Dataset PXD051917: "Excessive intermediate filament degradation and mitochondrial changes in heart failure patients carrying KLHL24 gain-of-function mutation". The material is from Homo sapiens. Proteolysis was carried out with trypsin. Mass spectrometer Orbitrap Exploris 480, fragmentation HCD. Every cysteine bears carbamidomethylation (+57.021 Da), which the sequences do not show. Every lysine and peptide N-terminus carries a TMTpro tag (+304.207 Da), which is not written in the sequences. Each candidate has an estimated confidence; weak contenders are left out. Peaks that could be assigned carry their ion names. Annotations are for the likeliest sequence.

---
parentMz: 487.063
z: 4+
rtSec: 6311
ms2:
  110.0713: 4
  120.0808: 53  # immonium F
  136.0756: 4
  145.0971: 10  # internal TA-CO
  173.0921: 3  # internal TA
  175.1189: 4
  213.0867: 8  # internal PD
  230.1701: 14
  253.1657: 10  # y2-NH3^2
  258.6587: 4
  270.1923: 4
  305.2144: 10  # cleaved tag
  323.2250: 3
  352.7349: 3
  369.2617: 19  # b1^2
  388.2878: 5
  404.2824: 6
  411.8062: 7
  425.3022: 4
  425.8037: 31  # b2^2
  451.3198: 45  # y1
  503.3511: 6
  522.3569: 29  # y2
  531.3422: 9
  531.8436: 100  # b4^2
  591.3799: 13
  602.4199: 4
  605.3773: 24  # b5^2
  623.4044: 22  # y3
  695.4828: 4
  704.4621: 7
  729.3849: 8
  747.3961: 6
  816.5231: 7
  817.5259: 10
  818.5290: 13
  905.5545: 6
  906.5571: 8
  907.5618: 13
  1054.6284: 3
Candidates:
- KLPDFLTAK [99%]
Molecular formula: C73[13C]21H156N14[15N]6O22 | Matched intensity: 67% | Cleavages seen: 7 of 8 | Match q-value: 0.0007 | Source protein: Apoptosis inhibitor 5 (API5, Q9BZZ5)